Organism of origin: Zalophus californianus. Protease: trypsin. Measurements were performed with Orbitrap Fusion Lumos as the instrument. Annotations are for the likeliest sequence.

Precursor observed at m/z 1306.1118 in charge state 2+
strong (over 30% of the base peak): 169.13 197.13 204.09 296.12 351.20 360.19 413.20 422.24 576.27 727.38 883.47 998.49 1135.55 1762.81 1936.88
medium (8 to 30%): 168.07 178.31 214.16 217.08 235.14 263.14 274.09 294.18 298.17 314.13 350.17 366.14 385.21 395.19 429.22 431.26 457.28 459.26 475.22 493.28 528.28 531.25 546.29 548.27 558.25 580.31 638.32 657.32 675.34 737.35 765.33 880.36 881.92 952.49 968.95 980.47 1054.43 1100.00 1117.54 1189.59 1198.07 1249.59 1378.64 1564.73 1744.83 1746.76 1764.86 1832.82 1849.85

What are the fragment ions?
y2 +FK = 294.18, y3 +G = 351.20, y4 +A = 422.24, y5 +A = 493.28, y6 +S = 580.31, y7 +F = 727.38, y9 +GV = 883.47, y10 +N[Deamidated] = 998.49, y11 +H = 1135.55, y12 +N = 1249.59, y13 +E = 1378.64, y14 +W = 1564.73, y16 +PT = 1762.81, y16^2+ = 881.92, y17 +S = 1849.85, y18 +S = 1936.88, y18^2+ = 968.95, y20^2+ +YV = 1100.00, y22^2+ +PV = 1198.07, b2 +DT = 217.08, b3 +P = 314.13, b4 +V = 413.20, b5 +Y = 576.27, b6 +V = 675.34, y11-H2O = 1117.54, y17-NH3 = 1832.82, b3-H2O = 296.12, b4-H2O = 395.19, b5-H2O = 558.25, b6-H2O = 657.32, a4 = 385.21, a5 = 548.27, int PV-CO = 169.13, int PV = 197.13, int VY-CO = 235.14, int VY = 263.14, int TPV = 298.17, int YVS = 350.17, int PVY = 360.19, int PVYV = 459.26, int PVYVS = 546.29, int PTWENH = 765.33

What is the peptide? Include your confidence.
DTPVYVSSPTWENHN[Deamidated]GVFSAAGFK
Estimated confidence: 99%
Could also be: -

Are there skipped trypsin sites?
None were missed.